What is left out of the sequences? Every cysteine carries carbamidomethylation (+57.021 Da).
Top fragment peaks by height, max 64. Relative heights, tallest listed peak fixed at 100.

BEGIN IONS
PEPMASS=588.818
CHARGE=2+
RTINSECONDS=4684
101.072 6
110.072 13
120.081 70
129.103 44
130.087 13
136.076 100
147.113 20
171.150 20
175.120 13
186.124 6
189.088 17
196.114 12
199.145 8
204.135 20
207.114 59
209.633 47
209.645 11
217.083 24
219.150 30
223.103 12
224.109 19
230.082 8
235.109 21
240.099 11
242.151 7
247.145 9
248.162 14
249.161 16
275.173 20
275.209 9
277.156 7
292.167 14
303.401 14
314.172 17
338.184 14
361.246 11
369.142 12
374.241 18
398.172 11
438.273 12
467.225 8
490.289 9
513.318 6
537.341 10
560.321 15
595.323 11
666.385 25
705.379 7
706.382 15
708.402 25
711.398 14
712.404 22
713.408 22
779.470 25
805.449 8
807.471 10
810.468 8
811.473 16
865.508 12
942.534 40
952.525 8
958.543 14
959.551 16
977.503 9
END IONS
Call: AYYIEVYKK
P(correct): 90%
Modified residues: none
Molecular formula: C58H85N11O15
Monoisotopic mass: 1175.6227 Da
Bonds covered: 7 of 8
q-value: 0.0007
From protein: Acyl-CoA binding protein 6, isoform A (Acbp6, Q9VS21)
Organism: Drosophila melanogaster
Order taken from the database: A1-Y2
Fragment assignments:
ion	m/z
y1	147.11
y2	275.21
y3	438.27
y4	537.34
y5	666.39
y6	779.47
y7	942.53
b2	235.11
b3	398.17
y1-18	129.10
y1-17	130.09
a2	207.11
imm(Y)	136.08

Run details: Source organism: Drosophila melanogaster. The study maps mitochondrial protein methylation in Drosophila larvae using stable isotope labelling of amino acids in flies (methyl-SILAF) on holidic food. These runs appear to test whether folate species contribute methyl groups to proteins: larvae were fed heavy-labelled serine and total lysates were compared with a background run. Peptides were produced with trypsin as the protease. Spectra were acquired by HCD fragmentation.